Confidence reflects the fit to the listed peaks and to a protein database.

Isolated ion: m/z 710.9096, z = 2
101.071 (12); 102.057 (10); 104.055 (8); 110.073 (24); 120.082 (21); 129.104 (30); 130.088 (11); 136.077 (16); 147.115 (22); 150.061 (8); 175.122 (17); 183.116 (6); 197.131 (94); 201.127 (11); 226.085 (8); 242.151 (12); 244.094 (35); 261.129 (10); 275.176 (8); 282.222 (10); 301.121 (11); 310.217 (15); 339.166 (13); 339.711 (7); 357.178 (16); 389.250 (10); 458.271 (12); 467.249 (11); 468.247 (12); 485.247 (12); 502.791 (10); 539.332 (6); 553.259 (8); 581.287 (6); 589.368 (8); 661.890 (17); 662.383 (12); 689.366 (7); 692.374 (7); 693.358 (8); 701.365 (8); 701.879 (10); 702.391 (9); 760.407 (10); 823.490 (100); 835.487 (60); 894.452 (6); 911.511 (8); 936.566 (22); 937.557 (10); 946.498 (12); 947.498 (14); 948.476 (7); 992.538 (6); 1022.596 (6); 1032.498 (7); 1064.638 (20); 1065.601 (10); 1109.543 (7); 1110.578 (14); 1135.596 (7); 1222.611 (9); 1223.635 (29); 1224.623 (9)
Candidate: ENIQLPHTLLSR (prob. 99%)
Chemical formula: C62H105N19O19
Calculated monoisotopic mass: 1419.7834 Da
Precursor mass error: +14.9 ppm
Matched intensity: 33%
Cleavages seen: 7 of 11
Protein: DNA replication licensing factor MCM4 (MCM4, P33991)
Species: Homo sapiens
Cleavage: one end was not made by the enzyme
Residues the ladder does not order: E1-N2, P6-H7, L9-S11
Fragment matches:
101.071,Q immonium
102.057,a1
110.073,H immonium
175.122,y1
226.085,b2-H2O
244.094,b2
339.166,b3-H2O
357.178,b3
467.249,b8^2
485.247,b4
581.287,b5-NH3
589.368,y5
702.391,precursor-NH3^2
823.490,y7
936.566,y8
1064.638,y9

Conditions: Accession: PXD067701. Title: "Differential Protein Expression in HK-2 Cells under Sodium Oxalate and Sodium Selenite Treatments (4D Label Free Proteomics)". Organism(s): Homo sapiens. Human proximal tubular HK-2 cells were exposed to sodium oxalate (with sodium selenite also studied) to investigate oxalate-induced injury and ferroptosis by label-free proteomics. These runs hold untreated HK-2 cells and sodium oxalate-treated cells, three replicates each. Experimental condition: strain: HK-2; material: cells; treatment: sodium oxalate. The protease here was trypsin. Mass spectrometer: Q Exactive. Fragmentation method: HCD.